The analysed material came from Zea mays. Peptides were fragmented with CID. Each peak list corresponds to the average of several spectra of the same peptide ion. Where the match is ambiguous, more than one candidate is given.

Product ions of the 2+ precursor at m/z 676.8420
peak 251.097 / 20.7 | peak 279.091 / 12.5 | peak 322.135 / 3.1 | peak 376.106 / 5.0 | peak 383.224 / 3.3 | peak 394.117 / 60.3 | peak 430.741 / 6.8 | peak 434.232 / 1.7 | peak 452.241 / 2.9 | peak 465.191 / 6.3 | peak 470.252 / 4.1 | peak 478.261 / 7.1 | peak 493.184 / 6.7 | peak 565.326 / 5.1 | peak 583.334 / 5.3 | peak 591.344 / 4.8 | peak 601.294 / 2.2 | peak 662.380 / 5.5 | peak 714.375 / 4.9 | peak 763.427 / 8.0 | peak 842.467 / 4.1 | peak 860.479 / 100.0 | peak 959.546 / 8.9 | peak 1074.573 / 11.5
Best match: DYDVPTAISLMK
Assignment confidence: 0.99
Modified residues: none
Elemental formula: C60H97N13O20S
Monoisotopic mass: 1351.6694 Da
Share of listed intensity explained: 93%
Order not shown by the fragments: D1-Y2, S9-K12
Peak labels: 251.10 is a2, 279.09 is b2, 376.11 is b3-H2O, 383.22 is int(PTAI), 394.12 is b3, 430.74 is y8 2+, 465.19 is a4, 470.25 is int(PTAIS), 478.26 is y4, 493.18 is b4, 583.33 is int(PTAISL), 591.34 is y5, 662.38 is y6, 763.43 is y7, 842.47 is y8-H2O, 860.48 is y8, 959.55 is y9, 1074.57 is y10